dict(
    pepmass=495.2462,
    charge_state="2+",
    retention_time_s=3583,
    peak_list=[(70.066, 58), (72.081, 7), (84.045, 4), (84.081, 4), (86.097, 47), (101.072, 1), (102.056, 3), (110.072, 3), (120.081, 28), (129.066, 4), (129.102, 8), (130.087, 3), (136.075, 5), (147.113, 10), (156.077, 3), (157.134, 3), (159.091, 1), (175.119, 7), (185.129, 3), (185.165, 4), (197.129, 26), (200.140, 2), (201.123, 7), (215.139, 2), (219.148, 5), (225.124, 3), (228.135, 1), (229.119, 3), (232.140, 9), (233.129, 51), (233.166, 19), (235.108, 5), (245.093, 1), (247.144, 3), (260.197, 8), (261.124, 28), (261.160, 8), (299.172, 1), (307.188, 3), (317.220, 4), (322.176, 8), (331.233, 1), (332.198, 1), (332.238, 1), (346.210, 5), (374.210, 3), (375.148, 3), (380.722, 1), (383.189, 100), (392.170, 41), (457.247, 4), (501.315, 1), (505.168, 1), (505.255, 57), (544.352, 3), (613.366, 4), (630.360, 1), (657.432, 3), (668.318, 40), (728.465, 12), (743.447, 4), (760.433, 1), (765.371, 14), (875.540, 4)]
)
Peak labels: 70.066 -> imm P, 84.045 -> a1+, 86.097 -> imm L/I, 101.072 -> imm Q, 136.075 -> imm Y, 175.119 -> y1+, 197.129 -> a2+, 225.124 -> b2+, 232.140 -> y2+, 233.129 -> int PY-CO, 261.124 -> int PY, 322.176 -> b3+, 374.210 -> int IPY, 375.148 -> y3-NH3+, 383.189 -> y6++, 392.170 -> y3+, 505.255 -> y4+, 668.318 -> y5+, 765.371 -> y6+
Rank 1: (-17.03)-QIPYIC(+57.02)GR
Confidence in the match: secure, 99%
Mods: cyclisation to pyroglutamate on the N-terminus and carbamidomethylation on C6
Calculated mass: 988.4800 Da
Error: -2.2 ppm
From protein: Carboxylic ester hydrolase (PSYICH_LOCUS8688, A0A9P0CQY3)
Position in protein: 338-345
Taxon: Psylliodes chrysocephalus
Precursor neutral mass: 988.478 Da
Residues the ladder does not order: Q1-I2

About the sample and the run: Organism of origin: Psylliodes chrysocephalus. The study asks whether the microRNA pathway regulates obligatory summer dormancy (aestivation) in the cabbage stem flea beetle. Female adults fed dsRNA against Dicer-1 and Drosha, or control dsRNA against GFP, were sampled before aestivation (5 days) and during aestivation (15 days), with controls also at 30 days. Whole-body proteomes were compared by label-free quantification. Conditions of this sample: material: whole body, adult females (pool of 4). The proteins underwent trypsin digestion. These are HCD spectra acquired on Q Exactive.